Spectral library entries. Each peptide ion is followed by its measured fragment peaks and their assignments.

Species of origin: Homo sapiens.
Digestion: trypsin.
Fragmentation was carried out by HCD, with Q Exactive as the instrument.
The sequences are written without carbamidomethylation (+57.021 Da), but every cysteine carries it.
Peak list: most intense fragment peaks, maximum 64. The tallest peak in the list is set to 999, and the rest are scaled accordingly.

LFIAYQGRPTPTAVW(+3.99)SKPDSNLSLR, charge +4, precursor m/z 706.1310
120.081: 535 <imm(F)>
129.102: 381
131.081: 93
136.076: 120 <imm(Y)>
147.113: 103
157.133: 56 <int(IA-CO)>
159.076: 81
175.119: 82 <y1>
185.128: 58 <int(IA)>
198.087: 126
201.123: 68 <int(LS)>
216.098: 159
216.134: 174 <int(SK)>
233.165: 756 <a2>
244.165: 73
259.140: 79
260.105: 41
261.160: 512 <b2>
276.155: 44
287.135: 71
303.879: 44
347.192: 193
356.156: 52
374.243: 79 <b3>
384.151: 104
451.239: 41 <y8++>
460.276: 136
515.289: 41 <y9++>
573.360: 99
653.841: 62 <y11++>
689.394: 163 <y6>
696.039: 43 <y19+++>
736.423: 232
738.725: 65 <y20+++>
774.405: 47
774.872: 53
793.079: 150 <y21+++>
793.413: 270 <y21+++ isotope>
804.423: 45 <y7>
811.417: 52
816.758: 370 <y22+++>
837.942: 49 <y15++>
847.449: 44
854.453: 317 <y23+++>
854.787: 632 <y23+++ isotope>
865.465: 386
901.472: 999 <y8>
936.997: 46 <y17++>
937.494: 69 <y17++ isotope>
972.492: 62
1012.534: 397 <y9-NH3>
1029.567: 55 <y9>
1043.532: 76
1109.548: 42
1116.602: 154 <y10>
1126.576: 360
1142.600: 52
1156.607: 49
1189.633: 44
1197.614: 55
1254.636: 155
1255.675: 64
1306.670: 99 <y11>
1332.665: 42
Confidence in the match: fairly confident, 90%

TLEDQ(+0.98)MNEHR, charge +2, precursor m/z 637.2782
101.071: 67
102.055: 46 <imm(E)>
110.071: 77 <imm(H)>
117.710: 32
120.081: 25
129.102: 102
130.086: 43
136.075: 63
143.117: 33
147.113: 80
169.133: 20
175.119: 132 <y1>
187.144: 999 <a2>
197.128: 21 <b2-H2O>
215.139: 279 <b2>
227.066: 24 <int(ED-H2O)>
230.081: 71
243.134: 36 <int(LE)>
245.077: 29 <int(ED)>
246.181: 43
262.151: 18
272.070: 23
312.177: 151 <y2>
344.181: 27 <b3>
356.108: 20 <int(EDQ(+0.98)-H2O)>
374.118: 23 <int(EDQ(+0.98))>
385.088: 82
392.199: 18
399.171: 20 <y6-H2O++>
426.131: 24
441.222: 37 <y3>
459.209: 24 <b4>
462.265: 17
465.689: 28 <y7++>
512.199: 18
512.693: 25
521.206: 73 <y8-H2O++>
530.210: 71 <y8++>
555.262: 121 <y4>
576.311: 27
586.752: 44 <y9++>
595.229: 19
623.222: 36
628.772: 20
652.330: 21
686.302: 173 <y5>
760.333: 42
777.364: 45
786.285: 20
797.332: 32 <y6-H2O>
798.324: 19 <y6-NH3>
815.344: 212 <y6>
848.399: 37
889.472: 36
900.327: 34
904.413: 24
913.339: 23 <y7-NH3>
930.371: 374 <y7>
963.427: 94
1029.370: 103
1041.403: 113 <y8-H2O>
1059.413: 727 <y8>
1128.435: 17
1172.493: 24 <y9>
Confidence in the match: confident, 99%